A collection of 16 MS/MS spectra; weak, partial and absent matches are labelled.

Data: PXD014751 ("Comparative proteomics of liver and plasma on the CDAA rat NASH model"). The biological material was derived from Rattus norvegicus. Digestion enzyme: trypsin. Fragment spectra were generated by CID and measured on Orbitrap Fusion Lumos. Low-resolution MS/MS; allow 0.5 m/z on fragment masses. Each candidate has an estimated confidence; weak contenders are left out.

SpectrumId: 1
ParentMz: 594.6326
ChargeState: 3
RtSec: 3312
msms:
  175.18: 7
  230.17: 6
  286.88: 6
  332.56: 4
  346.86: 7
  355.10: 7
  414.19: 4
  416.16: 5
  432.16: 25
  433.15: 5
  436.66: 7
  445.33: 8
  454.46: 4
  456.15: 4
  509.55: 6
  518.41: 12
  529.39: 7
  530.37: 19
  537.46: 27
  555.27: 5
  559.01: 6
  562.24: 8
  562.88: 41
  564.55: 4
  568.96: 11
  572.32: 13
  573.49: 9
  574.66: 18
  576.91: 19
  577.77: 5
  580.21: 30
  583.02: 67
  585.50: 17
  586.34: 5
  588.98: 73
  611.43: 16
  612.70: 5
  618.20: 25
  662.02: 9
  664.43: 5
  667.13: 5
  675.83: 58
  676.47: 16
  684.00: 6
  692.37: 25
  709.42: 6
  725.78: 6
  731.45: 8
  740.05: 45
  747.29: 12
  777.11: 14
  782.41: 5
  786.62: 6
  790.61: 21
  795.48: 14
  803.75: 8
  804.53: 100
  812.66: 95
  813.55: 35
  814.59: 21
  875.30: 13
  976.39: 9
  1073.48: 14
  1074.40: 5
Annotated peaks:
m/z 175.18: y1
m/z 414.19: y3-H2O
m/z 416.16: b1
m/z 432.16: y3
m/z 433.15: y3 M+1
m/z 518.41: b6 2+
m/z 537.46: y9 2+
m/z 555.27: b2-NH3
m/z 572.32: b2
m/z 583.02: b7 2+
m/z 588.98: p-H2O 3+
m/z 611.43: b8 2+
m/z 618.20: y5
m/z 675.83: b9 2+
m/z 684.00: y11 2+
m/z 692.37: b3-NH3
m/z 709.42: b3
m/z 740.05: b10 2+
m/z 747.29: y6
m/z 795.48: b11-H2O 2+
m/z 804.53: b11 2+
m/z 875.30: y7
m/z 976.39: y8
m/z 1073.48: y9
m/z 1074.40: y9 M+1
First choice: (tmt)-WRHPTQEGEQER
How sure: 0.99
Matched intensity: 53%

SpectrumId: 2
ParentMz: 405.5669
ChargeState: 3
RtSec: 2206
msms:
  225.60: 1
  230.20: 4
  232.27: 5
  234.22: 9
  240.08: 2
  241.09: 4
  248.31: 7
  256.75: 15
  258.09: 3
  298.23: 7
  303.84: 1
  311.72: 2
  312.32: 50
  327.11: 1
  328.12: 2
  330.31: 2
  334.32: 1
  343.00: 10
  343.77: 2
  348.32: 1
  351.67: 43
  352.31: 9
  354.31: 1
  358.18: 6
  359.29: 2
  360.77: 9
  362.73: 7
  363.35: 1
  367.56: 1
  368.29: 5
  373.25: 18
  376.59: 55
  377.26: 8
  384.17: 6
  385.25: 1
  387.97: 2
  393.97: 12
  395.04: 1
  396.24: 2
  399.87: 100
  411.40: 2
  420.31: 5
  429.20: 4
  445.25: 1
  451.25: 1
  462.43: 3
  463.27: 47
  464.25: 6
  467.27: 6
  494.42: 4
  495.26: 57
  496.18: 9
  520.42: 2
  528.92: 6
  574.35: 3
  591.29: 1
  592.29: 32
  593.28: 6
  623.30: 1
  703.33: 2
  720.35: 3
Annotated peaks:
m/z 358.18: b1
m/z 359.29: b1 M+1
m/z 360.77: y5 2+
m/z 376.59: b5 2+
m/z 399.87: p-H2O 3+
m/z 429.20: y6 2+
m/z 463.27: y2
m/z 464.25: y2 M+1
m/z 467.27: a2
m/z 495.26: b2
m/z 496.18: b2 M+1
m/z 720.35: y5
First choice: (tmt)-QHAEGSK(tmt)
How sure: 0.75
Next best: (tmt)-QHAGESK(tmt) - 0.05
These differ by one swap of neighbours.

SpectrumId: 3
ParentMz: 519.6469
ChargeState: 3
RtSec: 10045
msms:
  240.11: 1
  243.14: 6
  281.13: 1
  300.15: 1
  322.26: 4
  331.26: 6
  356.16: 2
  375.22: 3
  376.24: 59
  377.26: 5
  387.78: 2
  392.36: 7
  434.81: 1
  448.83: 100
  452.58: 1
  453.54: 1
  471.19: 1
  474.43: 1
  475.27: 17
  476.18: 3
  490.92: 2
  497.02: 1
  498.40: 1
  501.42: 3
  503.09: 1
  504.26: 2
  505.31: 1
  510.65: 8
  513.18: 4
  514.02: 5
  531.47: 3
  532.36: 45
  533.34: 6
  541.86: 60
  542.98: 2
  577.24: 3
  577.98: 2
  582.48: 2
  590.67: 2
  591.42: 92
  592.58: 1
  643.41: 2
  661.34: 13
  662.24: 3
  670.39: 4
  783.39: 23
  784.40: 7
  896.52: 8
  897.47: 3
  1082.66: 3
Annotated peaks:
m/z 376.24: y1
m/z 377.26: y1 M+1
m/z 387.78: y5 2+
m/z 392.36: b5 2+
m/z 448.83: b6 2+
m/z 475.27: y2
m/z 476.18: y2 M+1
m/z 513.18: b7 2+
m/z 532.36: y3
m/z 533.34: y3 M+1
m/z 541.86: b8 2+
m/z 591.42: b9 2+
m/z 643.41: y4-H2O
m/z 661.34: y4
m/z 662.24: y4 M+1
m/z 670.39: b4
m/z 783.39: b5
m/z 784.40: b5 M+1
m/z 896.52: b6
m/z 897.47: b6 M+1
m/z 1082.66: b8
First choice: (tmt)-EPVDIIEGVK(tmt)
How sure: 0.99
Matched intensity: 87%

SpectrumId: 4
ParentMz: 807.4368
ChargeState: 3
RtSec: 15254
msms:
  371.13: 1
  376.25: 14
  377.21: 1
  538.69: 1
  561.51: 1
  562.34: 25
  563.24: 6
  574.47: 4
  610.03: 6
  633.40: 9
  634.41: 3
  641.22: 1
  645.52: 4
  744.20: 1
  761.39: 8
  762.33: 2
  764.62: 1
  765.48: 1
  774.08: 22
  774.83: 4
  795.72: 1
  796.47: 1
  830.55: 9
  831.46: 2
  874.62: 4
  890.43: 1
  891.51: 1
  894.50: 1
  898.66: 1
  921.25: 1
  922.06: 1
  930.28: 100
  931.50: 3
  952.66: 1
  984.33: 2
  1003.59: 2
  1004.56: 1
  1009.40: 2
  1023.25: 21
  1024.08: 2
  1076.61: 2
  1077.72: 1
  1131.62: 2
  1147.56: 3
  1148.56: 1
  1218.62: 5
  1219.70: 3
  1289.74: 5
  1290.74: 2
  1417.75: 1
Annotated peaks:
m/z 376.25: y1
m/z 377.21: y1 M+1
m/z 562.34: y2
m/z 563.24: y2 M+1
m/z 574.47: b8 2+
m/z 610.03: b9 2+
m/z 633.40: y3
m/z 634.41: y3 M+1
m/z 645.52: b10 2+
m/z 761.39: y4
m/z 762.33: y4 M+1
m/z 774.08: b12 2+
m/z 830.55: b13 2+
m/z 874.62: y5
m/z 930.28: b15 2+
m/z 1003.59: y6
m/z 1004.56: y6 M+1
m/z 1023.25: b16 2+
m/z 1076.61: b7
m/z 1077.72: b7 M+1
m/z 1131.62: y7
m/z 1147.56: b8
m/z 1148.56: b8 M+1
m/z 1218.62: b9
m/z 1219.70: b9 M+1
m/z 1289.74: b10
m/z 1290.74: b10 M+1
m/z 1417.75: b11
First choice: (tmt)-TMLDSLWAAAQELQAWK(tmt)
How sure: 0.99
Matched intensity: 89%

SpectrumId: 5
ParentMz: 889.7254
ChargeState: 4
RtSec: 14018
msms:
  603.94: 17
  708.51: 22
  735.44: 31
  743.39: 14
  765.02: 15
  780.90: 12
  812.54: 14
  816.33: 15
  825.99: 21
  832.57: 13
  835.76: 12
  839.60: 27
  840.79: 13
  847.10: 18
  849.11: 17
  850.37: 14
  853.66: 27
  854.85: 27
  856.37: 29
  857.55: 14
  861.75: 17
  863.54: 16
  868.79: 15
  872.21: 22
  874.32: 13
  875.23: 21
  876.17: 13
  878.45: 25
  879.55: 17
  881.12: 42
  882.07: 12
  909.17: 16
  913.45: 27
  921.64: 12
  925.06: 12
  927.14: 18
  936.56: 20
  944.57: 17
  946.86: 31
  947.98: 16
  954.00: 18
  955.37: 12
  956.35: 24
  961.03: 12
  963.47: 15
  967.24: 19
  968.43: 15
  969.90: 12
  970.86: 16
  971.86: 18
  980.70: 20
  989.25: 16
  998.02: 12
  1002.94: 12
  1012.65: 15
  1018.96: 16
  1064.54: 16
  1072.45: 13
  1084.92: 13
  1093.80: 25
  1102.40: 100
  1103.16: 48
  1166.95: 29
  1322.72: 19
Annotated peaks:
m/z 735.44: y17 3+
m/z 743.39: b5
m/z 832.57: y5
m/z 856.37: b6
m/z 857.55: b6 M+1
m/z 913.45: b7
m/z 946.86: b24 3+
m/z 954.00: b16 2+
m/z 989.25: y15 2+
m/z 1102.40: y17 2+
m/z 1166.95: y18 2+
First choice: (tmt)-NPSTNLGPTLEPEEVVEHLMHGILTNQK(tmt)
How sure: 0.90
Matched intensity: 25%

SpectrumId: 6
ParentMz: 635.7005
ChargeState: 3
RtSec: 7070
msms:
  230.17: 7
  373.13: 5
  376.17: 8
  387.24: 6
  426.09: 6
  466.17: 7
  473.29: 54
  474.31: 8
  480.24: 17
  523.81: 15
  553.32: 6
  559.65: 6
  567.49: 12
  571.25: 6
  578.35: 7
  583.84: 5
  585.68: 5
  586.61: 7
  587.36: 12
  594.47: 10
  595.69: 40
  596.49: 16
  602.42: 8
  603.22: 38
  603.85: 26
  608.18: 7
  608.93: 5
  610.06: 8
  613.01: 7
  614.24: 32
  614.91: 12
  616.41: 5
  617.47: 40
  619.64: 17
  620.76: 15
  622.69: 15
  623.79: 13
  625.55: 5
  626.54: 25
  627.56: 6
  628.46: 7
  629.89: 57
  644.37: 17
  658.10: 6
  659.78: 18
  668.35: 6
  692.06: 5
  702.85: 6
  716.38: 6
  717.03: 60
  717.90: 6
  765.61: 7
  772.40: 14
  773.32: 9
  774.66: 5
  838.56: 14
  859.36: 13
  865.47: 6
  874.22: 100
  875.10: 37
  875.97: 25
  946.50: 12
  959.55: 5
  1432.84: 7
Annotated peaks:
m/z 376.17: y1
m/z 473.29: y2
m/z 474.31: y2 M+1
m/z 480.24: b3 2+
m/z 523.81: b4 2+
m/z 567.49: b5 2+
m/z 587.36: y3 or b1
m/z 595.69: b6 2+
m/z 629.89: p-H2O 3+
m/z 644.37: y4
m/z 659.78: y10 2+ or b8 2+
m/z 717.03: b9 2+
m/z 765.61: b10 2+
m/z 772.40: y6
m/z 773.32: y6 M+1
m/z 859.36: y7
m/z 946.50: y8
m/z 959.55: b3
m/z 1432.84: b9
First choice: (tmt)-K(tmt)WWSSGAGNPK(tmt)
How sure: 0.99
Matched intensity: 38%

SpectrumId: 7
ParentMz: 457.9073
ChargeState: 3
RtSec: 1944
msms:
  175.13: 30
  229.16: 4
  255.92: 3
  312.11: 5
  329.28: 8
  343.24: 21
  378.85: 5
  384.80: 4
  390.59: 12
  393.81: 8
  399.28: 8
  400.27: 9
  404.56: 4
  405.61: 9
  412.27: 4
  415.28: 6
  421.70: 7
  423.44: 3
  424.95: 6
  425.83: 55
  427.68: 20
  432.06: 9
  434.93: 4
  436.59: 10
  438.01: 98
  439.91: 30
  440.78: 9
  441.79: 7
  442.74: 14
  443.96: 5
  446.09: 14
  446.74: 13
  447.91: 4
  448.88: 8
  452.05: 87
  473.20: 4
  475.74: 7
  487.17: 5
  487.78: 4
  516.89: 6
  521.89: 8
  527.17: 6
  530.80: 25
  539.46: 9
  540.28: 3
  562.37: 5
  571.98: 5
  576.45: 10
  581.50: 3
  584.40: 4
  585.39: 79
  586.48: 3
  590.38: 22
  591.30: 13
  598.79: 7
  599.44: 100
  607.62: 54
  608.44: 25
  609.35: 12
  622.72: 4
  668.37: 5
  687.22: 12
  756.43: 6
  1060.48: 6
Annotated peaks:
m/z 175.13: y1
m/z 229.16: b2 2+
m/z 312.11: y2
m/z 343.24: b4 2+
m/z 399.28: y3
m/z 423.44: b5 2+
m/z 452.05: p-H2O 3+
m/z 487.17: b6 2+
m/z 527.17: y4
m/z 530.80: b7 2+
m/z 539.46: b3-NH3
m/z 540.28: b3-NH3 M+1
m/z 590.38: b8-H2O 2+
m/z 599.44: b8 2+
m/z 687.22: y5
m/z 1060.48: b7
First choice: (tmt)-ARVEC(cam)QSHR
How sure: 0.99
Matched intensity: 35%

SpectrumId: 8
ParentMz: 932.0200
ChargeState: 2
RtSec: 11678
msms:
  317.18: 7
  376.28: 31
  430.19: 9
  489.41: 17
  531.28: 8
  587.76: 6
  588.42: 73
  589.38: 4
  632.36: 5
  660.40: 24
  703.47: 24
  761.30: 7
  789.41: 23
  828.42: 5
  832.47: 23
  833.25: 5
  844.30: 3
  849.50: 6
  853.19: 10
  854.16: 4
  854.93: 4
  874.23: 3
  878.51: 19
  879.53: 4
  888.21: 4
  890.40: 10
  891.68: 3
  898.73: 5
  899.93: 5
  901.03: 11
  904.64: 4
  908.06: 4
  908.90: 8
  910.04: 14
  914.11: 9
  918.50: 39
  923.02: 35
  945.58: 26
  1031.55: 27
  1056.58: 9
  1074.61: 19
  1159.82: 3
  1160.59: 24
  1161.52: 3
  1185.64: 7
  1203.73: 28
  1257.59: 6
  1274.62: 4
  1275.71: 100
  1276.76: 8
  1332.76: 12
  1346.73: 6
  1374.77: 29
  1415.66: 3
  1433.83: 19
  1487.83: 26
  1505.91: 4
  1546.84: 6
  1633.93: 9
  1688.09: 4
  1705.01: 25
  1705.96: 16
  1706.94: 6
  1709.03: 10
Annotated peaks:
m/z 317.18: b1
m/z 376.28: y1
m/z 430.19: b2
m/z 489.41: y2
m/z 531.28: b3
m/z 588.42: y3
m/z 589.38: y3 M+1
m/z 632.36: a4
m/z 660.40: b4
m/z 703.47: y4
m/z 761.30: a5
m/z 789.41: b5
m/z 832.47: y5
m/z 918.50: b6
m/z 923.02: p-H2O 2+
m/z 945.58: y6
m/z 1031.55: b7
m/z 1056.58: y7-H2O
m/z 1074.61: y7
m/z 1160.59: b8
m/z 1161.52: b8 M+1
m/z 1185.64: y8-H2O
m/z 1203.73: y8
m/z 1257.59: b9-H2O
m/z 1275.71: b9
m/z 1276.76: b9 M+1
m/z 1332.76: y9
m/z 1346.73: a10
m/z 1374.77: b10
m/z 1415.66: y10-H2O
m/z 1433.83: y10
m/z 1487.83: b11
m/z 1546.84: y11
First choice: (tmt)-SLTEEEIEDVLK(tmt)
How sure: 0.99
Matched intensity: 75%

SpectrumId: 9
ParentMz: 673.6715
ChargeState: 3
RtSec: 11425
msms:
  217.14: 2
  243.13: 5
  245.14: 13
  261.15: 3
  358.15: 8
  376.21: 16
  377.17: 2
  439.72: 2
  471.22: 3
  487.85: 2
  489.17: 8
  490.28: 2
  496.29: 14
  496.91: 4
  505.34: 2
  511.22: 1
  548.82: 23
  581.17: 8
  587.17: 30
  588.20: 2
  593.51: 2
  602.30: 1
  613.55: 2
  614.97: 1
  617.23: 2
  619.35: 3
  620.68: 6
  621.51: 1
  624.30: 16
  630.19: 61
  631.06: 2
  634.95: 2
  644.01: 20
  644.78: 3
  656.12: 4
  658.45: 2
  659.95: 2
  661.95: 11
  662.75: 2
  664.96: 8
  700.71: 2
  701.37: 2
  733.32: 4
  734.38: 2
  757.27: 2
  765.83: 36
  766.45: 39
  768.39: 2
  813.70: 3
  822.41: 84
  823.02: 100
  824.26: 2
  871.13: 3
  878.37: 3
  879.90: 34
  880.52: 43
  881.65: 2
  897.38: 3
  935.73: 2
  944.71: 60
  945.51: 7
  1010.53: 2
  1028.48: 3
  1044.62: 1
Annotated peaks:
m/z 243.13: y2-H2O
m/z 261.15: y2
m/z 358.15: y3-H2O
m/z 376.21: y3
m/z 377.17: y3 M+1
m/z 471.22: y4-H2O
m/z 489.17: y4
m/z 490.28: y4 M+1
m/z 496.29: b8 2+
m/z 644.01: b11 2+
m/z 733.32: y6
m/z 734.38: y6 M+1
m/z 765.83: b13 2+
m/z 822.41: b14 2+
m/z 878.37: b7
m/z 879.90: b15 2+
m/z 944.71: b16 2+
m/z 1028.48: y9
First choice: (tmt)-SMTASGNLGHTPFLDEL
How sure: 0.99
Matched intensity: 42%

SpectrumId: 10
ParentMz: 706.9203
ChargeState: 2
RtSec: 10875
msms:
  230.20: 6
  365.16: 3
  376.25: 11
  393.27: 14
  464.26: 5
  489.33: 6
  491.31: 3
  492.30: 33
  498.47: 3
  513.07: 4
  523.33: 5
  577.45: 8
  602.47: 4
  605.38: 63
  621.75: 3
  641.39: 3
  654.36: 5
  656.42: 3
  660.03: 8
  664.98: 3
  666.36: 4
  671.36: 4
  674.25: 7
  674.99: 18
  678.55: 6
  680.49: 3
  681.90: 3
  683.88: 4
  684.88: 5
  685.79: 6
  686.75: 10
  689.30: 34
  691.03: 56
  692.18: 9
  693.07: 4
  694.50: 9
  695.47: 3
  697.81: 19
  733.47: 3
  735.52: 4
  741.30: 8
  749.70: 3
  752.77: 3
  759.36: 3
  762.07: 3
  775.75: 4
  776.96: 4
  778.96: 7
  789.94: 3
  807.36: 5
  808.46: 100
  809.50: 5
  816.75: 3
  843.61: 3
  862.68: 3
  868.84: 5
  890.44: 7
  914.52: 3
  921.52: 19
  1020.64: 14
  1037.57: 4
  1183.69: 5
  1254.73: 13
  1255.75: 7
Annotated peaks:
m/z 365.16: a1
m/z 376.25: y1
m/z 393.27: b1
m/z 464.26: a2
m/z 492.30: b2
m/z 523.33: y2
m/z 577.45: a3
m/z 605.38: b3
m/z 654.36: y3
m/z 697.81: p-H2O 2+
m/z 741.30: b5-H2O
m/z 759.36: b5
m/z 808.46: y5
m/z 809.50: y5 M+1
m/z 890.44: b6
m/z 921.52: y6
m/z 1020.64: y7
m/z 1037.57: b7
First choice: (tmt)-YVIPGMFK(tmt)
How sure: 0.99
Matched intensity: 51%

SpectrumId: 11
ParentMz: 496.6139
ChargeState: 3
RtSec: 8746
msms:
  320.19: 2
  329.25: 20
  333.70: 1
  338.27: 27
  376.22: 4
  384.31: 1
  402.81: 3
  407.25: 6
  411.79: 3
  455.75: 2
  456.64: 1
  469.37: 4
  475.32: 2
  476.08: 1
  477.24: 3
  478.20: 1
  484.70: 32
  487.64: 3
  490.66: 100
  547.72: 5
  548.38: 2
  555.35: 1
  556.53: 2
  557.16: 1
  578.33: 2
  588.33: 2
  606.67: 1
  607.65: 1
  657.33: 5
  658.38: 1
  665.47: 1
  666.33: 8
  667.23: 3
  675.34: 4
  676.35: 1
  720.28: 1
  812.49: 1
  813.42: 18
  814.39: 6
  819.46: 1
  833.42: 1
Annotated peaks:
m/z 329.25: y4-H2O 2+
m/z 338.27: y4 2+
m/z 376.22: y1
m/z 402.81: y5-H2O 2+
m/z 407.25: b5 2+
m/z 411.79: y5 2+
m/z 455.75: b6 2+
m/z 477.24: y2
m/z 478.20: y2 M+1
m/z 490.66: p-H2O 3+
m/z 578.33: y3
m/z 657.33: y4-H2O
m/z 658.38: y4-H2O M+1
m/z 666.33: b4
m/z 667.23: b4 M+1
m/z 675.34: y4
m/z 676.35: y4 M+1
m/z 813.42: b5
m/z 814.39: b5 M+1
First choice: (tmt)-M(ox)FAAFPTTK(tmt)
How sure: 0.99
Matched intensity: 76%

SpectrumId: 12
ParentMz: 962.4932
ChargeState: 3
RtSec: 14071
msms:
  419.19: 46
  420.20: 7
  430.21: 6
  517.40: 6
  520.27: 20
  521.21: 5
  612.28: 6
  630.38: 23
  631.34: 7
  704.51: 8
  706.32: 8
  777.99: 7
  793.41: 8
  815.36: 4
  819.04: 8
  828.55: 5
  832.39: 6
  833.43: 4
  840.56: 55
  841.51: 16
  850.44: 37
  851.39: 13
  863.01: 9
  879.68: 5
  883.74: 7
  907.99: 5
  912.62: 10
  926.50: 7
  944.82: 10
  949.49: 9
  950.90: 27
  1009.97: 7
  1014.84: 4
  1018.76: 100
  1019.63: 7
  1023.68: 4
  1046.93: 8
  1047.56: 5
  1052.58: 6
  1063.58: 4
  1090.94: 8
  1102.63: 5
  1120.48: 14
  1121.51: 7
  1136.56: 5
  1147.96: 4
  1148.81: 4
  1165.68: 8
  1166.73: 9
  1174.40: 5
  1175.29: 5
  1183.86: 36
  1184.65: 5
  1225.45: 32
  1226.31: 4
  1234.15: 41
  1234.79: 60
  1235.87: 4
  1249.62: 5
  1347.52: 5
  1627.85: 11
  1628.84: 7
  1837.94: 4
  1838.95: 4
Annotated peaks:
m/z 419.19: y3
m/z 420.20: y3 M+1
m/z 430.21: b2
m/z 517.40: b3
m/z 520.27: y4
m/z 521.21: y4 M+1
m/z 630.38: b4
m/z 631.34: b4 M+1
m/z 706.32: y6
m/z 793.41: y7
m/z 819.04: b14 2+
m/z 840.56: b6
m/z 841.51: b6 M+1
m/z 850.44: y8
m/z 851.39: y8 M+1
m/z 949.49: y9
m/z 1018.76: b18 2+
m/z 1023.68: y20 2+
m/z 1046.93: b19 2+
m/z 1052.58: b8
m/z 1063.58: y10
m/z 1120.48: y11
m/z 1121.51: y11 M+1
m/z 1165.68: b9
m/z 1183.86: b22 2+
m/z 1225.45: b23-H2O 2+
m/z 1234.15: b23 2+
m/z 1249.62: y12
First choice: (tmt)-TVSLPLPDLGADDLEGNVGSDATPFR
How sure: 0.99
Matched intensity: 65%

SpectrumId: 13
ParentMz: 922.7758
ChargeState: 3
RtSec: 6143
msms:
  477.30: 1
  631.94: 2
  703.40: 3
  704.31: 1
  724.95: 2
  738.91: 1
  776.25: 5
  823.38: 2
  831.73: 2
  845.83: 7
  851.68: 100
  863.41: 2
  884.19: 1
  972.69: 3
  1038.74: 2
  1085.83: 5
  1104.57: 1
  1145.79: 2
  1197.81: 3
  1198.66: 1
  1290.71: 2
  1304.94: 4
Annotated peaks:
m/z 477.30: y2
m/z 703.40: y4
m/z 704.31: y4 M+1
m/z 776.25: y18 3+
m/z 823.38: b7
m/z 851.68: y20 3+
m/z 863.41: y5
m/z 972.69: y15 2+
m/z 1085.83: y17 2+
m/z 1145.79: b20 2+
First choice: (ac)-GDPERPEAARPEEGEQLC(cam)PETK(tmt)
How sure: 0.90
Matched intensity: 82%

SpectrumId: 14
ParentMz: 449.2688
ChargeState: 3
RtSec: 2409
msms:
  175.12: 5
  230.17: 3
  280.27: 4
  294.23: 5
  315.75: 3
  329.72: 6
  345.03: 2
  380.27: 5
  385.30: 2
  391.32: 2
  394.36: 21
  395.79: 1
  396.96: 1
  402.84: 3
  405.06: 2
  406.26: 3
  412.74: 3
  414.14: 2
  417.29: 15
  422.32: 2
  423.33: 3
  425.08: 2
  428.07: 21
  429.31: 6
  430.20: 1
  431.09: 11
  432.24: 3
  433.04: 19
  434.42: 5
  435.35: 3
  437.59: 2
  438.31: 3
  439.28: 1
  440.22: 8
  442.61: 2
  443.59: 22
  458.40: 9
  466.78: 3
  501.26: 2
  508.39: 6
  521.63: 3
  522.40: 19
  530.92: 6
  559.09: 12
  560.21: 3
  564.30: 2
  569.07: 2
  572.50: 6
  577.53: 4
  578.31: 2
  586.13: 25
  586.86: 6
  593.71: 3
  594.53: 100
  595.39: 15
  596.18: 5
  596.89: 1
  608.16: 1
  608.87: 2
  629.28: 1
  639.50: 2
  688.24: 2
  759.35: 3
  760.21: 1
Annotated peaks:
m/z 175.12: y1
m/z 280.27: y4 2+
m/z 380.27: y6 2+
m/z 394.36: b3 2+
m/z 414.14: y3-NH3
m/z 431.09: y3
m/z 432.24: y3 M+1
m/z 443.59: p-H2O 3+
m/z 458.40: b4 2+
m/z 522.40: b5 2+
m/z 559.09: y4
m/z 560.21: y4 M+1
m/z 586.13: b6 2+
First choice: (tmt)-K(tmt)AEQQQR
How sure: 0.99
Matched intensity: 31%

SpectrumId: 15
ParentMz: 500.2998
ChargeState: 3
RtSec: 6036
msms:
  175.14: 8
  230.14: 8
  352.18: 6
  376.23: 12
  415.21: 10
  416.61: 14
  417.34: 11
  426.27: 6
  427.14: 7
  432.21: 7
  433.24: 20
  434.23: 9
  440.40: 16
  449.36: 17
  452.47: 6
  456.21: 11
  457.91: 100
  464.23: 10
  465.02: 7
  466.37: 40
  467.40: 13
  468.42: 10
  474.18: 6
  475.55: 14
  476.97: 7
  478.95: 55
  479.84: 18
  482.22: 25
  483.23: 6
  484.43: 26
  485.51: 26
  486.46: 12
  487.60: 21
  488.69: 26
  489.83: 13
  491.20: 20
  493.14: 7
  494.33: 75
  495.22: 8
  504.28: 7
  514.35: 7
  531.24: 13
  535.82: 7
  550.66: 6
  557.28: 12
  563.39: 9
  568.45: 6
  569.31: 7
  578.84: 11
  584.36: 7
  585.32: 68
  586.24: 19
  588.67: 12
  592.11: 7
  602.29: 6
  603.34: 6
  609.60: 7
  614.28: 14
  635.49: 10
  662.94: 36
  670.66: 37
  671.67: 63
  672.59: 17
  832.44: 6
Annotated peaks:
m/z 175.14: y1
m/z 352.18: y6 2+
m/z 415.21: y3-NH3
m/z 432.21: y3
m/z 440.40: b6-H2O 2+
m/z 456.21: b2
m/z 457.91: y8 2+
m/z 494.33: p-H2O 3+
m/z 514.35: y4-NH3
m/z 531.24: y4
m/z 578.84: y10 2+
m/z 584.36: y5-H2O
m/z 585.32: b3 or b9 2+
m/z 602.29: y5
m/z 662.94: b10 2+
First choice: (tmt)-LIEPNTAVTRR
How sure: 0.99
Matched intensity: 34%

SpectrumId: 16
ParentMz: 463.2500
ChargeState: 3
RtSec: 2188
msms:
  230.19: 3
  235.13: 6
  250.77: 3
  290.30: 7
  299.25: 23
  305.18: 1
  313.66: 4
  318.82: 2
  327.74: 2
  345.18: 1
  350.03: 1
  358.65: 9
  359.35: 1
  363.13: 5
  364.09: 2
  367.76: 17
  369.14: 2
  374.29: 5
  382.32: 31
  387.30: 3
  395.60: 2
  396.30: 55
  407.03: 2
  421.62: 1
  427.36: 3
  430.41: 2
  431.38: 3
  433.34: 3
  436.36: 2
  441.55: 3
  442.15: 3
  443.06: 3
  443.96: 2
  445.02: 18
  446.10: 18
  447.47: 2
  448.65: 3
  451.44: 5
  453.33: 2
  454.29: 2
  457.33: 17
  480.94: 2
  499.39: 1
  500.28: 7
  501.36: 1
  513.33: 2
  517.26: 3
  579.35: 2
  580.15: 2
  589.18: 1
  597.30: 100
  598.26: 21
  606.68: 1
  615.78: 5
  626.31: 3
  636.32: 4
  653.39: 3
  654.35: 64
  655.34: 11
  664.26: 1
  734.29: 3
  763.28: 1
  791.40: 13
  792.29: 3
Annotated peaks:
m/z 299.25: y5 2+
m/z 358.65: y6-H2O 2+
m/z 363.13: y3
m/z 367.76: y6 2+
m/z 396.30: b5 2+
m/z 445.02: b6 2+
m/z 457.33: p-H2O 3+
m/z 500.28: y4
m/z 501.36: y4 M+1
m/z 517.26: b3
m/z 597.30: y5
m/z 598.26: y5 M+1
m/z 636.32: b4-H2O
m/z 654.35: b4
m/z 655.34: b4 M+1
m/z 734.29: y6
m/z 791.40: b5
m/z 792.29: b5 M+1
First choice: (tmt)-ISSHHPHTSR
How sure: 0.99
Matched intensity: 70%